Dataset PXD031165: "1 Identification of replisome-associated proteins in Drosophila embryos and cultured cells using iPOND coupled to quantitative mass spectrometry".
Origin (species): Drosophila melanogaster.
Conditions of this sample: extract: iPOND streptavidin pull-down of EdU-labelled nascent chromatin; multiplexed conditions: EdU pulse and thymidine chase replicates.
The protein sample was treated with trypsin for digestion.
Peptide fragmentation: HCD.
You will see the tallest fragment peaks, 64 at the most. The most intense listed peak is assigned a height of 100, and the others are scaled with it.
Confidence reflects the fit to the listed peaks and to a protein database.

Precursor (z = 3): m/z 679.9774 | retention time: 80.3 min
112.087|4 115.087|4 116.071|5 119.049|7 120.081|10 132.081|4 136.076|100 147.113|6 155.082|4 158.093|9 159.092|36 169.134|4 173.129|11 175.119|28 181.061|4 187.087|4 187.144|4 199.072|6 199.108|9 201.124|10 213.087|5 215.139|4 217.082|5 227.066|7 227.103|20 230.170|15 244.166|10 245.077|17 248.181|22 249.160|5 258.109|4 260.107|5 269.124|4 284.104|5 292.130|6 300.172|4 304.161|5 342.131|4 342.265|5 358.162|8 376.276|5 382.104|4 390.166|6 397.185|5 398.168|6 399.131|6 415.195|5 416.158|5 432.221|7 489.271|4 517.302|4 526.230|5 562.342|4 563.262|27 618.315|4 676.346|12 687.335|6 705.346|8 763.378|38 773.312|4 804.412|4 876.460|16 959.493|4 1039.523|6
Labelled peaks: R-NH3 immonium (112.087), Y immonium (136.076), y1-NH3 (158.093), W immonium (159.092), internal LS-CO (173.129), y1 (175.119), internal PE-CO (199.108), internal LS (201.124), internal DP (213.087), a2 (217.082), b2-H2O (227.066), internal PE (227.103), b2 (245.077), internal QE (258.109), internal MQ (260.107), internal LW (300.172), y2 (304.161), internal DPE (342.131), b3 (358.162), internal PEY (390.166), y3-NH3 (415.195), internal WND (416.158), y3 (432.221), b4-H2O (526.230), y4 (563.262), y5 (676.346), y6 (763.378), b6 (773.312), y7 (876.460), y8 (1039.523)
Peptide: EDLWNDPEYLSLMQER
Match confidence: confident
Mods: none | Chemical formula: C89H132N22O31S | Monoisotopic mass: 2036.9150 Da | Precursor mass error: -2.2 ppm | Cleavages seen: 11 of 15 | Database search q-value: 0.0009 | Source protein: Protein NipSnap (Nipsnap, Q9VXK0) | Position in protein: 129-144 | Taxon: Drosophila melanogaster | Order not shown by the fragments: E1-D2, W4-D6, P7-E8